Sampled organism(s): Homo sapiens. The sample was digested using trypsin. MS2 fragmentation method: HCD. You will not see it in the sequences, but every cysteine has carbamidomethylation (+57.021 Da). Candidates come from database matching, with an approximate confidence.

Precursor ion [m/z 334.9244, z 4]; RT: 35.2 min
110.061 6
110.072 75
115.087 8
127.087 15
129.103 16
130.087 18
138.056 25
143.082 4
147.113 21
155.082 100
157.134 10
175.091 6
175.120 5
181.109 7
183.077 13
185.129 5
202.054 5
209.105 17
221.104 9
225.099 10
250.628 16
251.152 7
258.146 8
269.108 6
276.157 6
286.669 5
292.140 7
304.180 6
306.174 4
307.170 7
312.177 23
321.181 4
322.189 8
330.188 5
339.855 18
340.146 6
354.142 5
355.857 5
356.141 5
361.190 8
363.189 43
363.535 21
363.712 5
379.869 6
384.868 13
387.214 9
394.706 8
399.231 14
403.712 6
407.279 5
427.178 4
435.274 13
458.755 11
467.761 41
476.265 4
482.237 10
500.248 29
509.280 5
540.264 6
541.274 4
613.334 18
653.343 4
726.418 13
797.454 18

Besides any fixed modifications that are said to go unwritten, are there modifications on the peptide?
No reportable modification.

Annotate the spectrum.
y1 +K at 147.11, y2 +E at 276.16, y3 +S at 363.19, y4 +H at 500.25, y4++ at 250.63, y5 +L at 613.33, y5++ at 307.17, y6 +L at 726.42, y6++ at 363.71, y7 +A at 797.45, y7++ at 399.23, y8++ +H at 467.76, y8+++ at 312.18, y9+++ +M at 355.86, y1-H2O at 129.10, y1-NH3 at 130.09, y2-H2O at 258.15, y4-H2O at 482.24, y8-H2O++ at 458.76, b2-H2O at 183.08, internal AA-CO at 115.09, internal AA at 143.08, internal AL-CO at 157.13, internal HA-CO at 181.11, internal AL at 185.13, internal HA at 209.11, internal HS at 225.10, internal LH at 251.15, internal MH at 269.11, internal HAL at 322.19, internal AMH at 340.15, internal HSE at 354.14, internal HALL at 435.27, imm(H) at 110.07

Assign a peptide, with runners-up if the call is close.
{"EAAMHALLHSEK": "99%"}